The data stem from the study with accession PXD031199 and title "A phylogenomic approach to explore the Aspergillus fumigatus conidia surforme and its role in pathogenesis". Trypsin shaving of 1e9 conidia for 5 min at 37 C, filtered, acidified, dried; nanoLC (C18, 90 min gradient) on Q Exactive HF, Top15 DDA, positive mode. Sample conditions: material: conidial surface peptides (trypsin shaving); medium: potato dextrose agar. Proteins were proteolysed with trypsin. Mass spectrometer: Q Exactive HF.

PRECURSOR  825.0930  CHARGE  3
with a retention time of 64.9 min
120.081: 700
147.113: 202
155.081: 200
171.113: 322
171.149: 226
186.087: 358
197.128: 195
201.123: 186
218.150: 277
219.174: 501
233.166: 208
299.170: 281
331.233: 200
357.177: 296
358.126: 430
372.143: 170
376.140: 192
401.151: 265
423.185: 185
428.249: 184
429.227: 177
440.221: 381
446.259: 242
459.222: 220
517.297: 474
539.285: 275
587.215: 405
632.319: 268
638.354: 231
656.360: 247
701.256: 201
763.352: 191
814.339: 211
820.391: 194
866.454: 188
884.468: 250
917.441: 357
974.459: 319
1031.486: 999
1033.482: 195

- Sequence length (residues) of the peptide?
  It has 25 residues.

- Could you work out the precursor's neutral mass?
  First m/z − 1.00728, then × 3: 2472.257 Da.

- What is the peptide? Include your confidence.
  LGADVTVVEFLGQIGGPGMDADIAK
Estimated confidence: 99%

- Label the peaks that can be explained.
  147.113 [y1], 218.150 [y2], 331.233 [y3], 446.259 [y4], 517.297 [y5], 632.319 [y6], 820.391 [y8], 917.441 [y9], 459.222 [y9^2], 974.459 [y10], 1031.486 [y11], 171.113 [b2], 357.177 [b4], 656.360 [b7], 884.468 [b9], 201.123 [y2-NH3], 428.249 [y4-H2O], 429.227 [y4-NH3], 539.285 [b6-H2O], 638.354 [b7-H2O], 866.454 [b9-H2O], 155.081 [internal GP], 186.087 [internal GQ], 299.170 [internal LGQ], 401.151 [internal PGMD], 587.215 [internal PGMDAD], 120.081 [imm(F)]

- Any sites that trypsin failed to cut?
  No missed sites.

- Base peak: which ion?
  Peak at m/z 1031.486, assigned y11: the last 11 residues (GGPGMDADIAK), charge 1+.

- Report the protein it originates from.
  Dihydrolipoyl dehydrogenase (AFUA_2G02100, Q4WIE8, Aspergillus fumigatus), residues 241 to 265.

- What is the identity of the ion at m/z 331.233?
  The ion y3 accounts for m/z 331.233: the last 3 residues (IAK), charge 1+.